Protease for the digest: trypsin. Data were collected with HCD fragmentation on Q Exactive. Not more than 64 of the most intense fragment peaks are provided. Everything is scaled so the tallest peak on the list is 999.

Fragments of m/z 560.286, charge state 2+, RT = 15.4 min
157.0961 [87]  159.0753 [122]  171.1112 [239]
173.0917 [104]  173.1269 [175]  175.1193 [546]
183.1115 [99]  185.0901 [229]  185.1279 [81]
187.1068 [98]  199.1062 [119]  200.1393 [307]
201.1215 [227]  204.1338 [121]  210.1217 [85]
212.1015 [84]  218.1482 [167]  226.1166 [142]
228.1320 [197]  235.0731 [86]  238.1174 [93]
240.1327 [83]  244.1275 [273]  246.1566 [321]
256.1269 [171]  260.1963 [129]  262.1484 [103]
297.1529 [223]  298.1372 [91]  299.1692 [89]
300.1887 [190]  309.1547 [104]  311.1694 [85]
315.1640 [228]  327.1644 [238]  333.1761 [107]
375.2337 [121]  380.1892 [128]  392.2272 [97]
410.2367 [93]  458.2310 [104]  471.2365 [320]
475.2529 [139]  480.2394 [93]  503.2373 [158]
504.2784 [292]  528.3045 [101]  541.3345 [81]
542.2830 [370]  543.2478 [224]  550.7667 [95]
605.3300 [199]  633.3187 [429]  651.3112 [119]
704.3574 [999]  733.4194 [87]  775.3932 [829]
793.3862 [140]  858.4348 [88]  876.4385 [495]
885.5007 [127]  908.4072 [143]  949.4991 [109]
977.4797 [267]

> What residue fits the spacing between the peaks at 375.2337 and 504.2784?
Taking the difference yields 129.0447, in agreement with glutamate (E), residue mass 129.0426.

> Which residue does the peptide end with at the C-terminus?
R, that is, arginine.

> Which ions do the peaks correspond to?
- y1 +R, 175.1193
- y2 +S, 262.1484
- y3 +I, 375.2337
- y4 +E, 504.2784
- y5 +E, 633.3187
- y6 +A, 704.3574
- y7 +A, 775.3932
- y8 +T, 876.4385
- y9 +T, 977.4797
- b3 +AAT, 244.1275
- b9, 858.4348
- y9-H2O^2+, 480.2394
- b3-H2O, 226.1166
- b4-H2O, 327.1644

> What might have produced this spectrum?
AATTAAEEISR
Est. probability: 99%